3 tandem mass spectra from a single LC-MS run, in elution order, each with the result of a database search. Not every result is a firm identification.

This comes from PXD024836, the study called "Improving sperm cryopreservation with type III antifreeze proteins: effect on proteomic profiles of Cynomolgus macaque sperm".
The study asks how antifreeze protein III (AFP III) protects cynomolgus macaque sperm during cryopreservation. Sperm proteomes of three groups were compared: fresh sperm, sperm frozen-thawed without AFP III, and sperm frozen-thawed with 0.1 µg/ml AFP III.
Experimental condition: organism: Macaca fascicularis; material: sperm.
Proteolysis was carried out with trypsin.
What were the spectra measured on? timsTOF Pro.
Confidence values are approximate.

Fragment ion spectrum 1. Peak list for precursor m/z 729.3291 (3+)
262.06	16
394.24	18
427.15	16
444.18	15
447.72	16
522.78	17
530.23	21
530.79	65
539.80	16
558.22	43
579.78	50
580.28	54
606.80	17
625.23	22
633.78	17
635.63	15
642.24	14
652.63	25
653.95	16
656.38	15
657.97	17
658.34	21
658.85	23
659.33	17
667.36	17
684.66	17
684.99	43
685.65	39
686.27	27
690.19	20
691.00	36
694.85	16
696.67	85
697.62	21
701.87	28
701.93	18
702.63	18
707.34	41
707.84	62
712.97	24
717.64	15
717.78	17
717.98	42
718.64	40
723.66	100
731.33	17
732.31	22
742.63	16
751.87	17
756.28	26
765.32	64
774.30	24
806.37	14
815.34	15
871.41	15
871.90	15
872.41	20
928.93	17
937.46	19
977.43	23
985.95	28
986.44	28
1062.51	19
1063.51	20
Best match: NTNNNQSPSAPPAKPPS[Phospho]TQR
Conf.: 75%
Other candidates: NTNNNQSPSAPPAKPPST[Phospho]QR (15%)
The doubt is over which residue is modified.
Explained peaks for the leading candidate:
394.24	internal PPAK
427.15	b4-NH3+
444.18	b4+
530.79	y10-H3PO4++
558.22	b5+
579.78	y10++
580.28	y10++ iso1
606.80	y11-NH3++
658.34	y13-H3PO4++
667.36	y6-H3PO4+
686.27	b6+
696.67	prec-H3PO4+++
701.87	y14-H3PO4++
707.34	y13++
707.84	y13++ iso1
723.66	prec-NH3+++
756.28	b7-NH3+
765.32	y6+
806.37	y15-NH3++
871.90	y16++
928.93	y17++
977.43	y18-NH3++
985.95	y18++

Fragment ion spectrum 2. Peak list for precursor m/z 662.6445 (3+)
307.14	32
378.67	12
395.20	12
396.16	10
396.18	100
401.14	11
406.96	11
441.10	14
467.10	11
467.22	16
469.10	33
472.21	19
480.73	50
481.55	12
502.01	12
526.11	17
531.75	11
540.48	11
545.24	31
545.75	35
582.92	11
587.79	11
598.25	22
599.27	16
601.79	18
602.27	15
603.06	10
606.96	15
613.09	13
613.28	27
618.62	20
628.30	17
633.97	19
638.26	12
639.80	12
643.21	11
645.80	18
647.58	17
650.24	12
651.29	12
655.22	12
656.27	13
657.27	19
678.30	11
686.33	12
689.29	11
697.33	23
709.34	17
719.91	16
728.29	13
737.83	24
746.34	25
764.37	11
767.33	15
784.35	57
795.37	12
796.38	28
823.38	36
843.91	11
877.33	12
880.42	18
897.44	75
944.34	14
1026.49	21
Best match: NGQLVVDN[Ammonia-loss]HEISVYQC[Carbamidomethyl]K
Conf.: 50%
Other candidates: N[Ammonia-loss]GQLVVDNHEISVYQC[Carbamidomethyl]K (10%); NGQ[Ammonia-loss]LVVDNHEISVYQC[Carbamidomethyl]K (5%)
The doubt is over which residue is modified.
Explained peaks for the leading candidate:
307.14	y2+
395.20	b4-H2O+
396.18	b4-NH3+
472.21	b9-NH3++
480.73	b9++
545.24	b10++
545.75	b10++ iso1
598.25	y4+
601.79	b11++
686.33	b13-NH3++
697.33	y5+
709.34	b7-NH3+
737.83	y12++
767.33	y6-NH3+
784.35	y6+
823.38	b8+
843.91	y14++
880.42	y7-NH3+
897.44	y7+
1026.49	y8+

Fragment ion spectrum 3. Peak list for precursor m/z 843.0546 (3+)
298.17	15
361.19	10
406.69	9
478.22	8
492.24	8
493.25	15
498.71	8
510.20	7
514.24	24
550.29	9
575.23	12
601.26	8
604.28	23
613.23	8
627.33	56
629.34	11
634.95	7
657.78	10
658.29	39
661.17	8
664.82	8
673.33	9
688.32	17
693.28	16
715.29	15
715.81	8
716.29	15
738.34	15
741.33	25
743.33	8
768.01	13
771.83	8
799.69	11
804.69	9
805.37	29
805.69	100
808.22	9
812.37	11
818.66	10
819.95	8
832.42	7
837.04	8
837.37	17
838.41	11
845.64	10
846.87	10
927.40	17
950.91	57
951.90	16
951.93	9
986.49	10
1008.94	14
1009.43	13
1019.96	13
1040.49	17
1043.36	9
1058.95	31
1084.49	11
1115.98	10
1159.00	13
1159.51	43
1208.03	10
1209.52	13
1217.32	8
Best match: IPSITDPNFIN[Deamidated]NC[Carbamidomethyl]LDAHNEWR
Conf.: 90%
Other candidates: IPSITDPNFINN[Deamidated]C[Carbamidomethyl]LDAHNEWR (10%)
The doubt is over which residue is modified.
Precursor mass error: -7.0 ppm
Explained peaks for the leading candidate:
298.17	b3+
361.19	y2+
406.69	y6++
514.24	internal PSITD
604.28	y4+
627.33	b6+
657.78	y10++
715.29	y11++
741.33	y5+
771.83	y12++
812.37	y6+
837.04	prec-H2O+++
837.37	prec-NH3+++
838.41	b8+
927.40	y7+
950.91	y15++
1040.49	y8+
1058.95	y17++
1159.00	y19++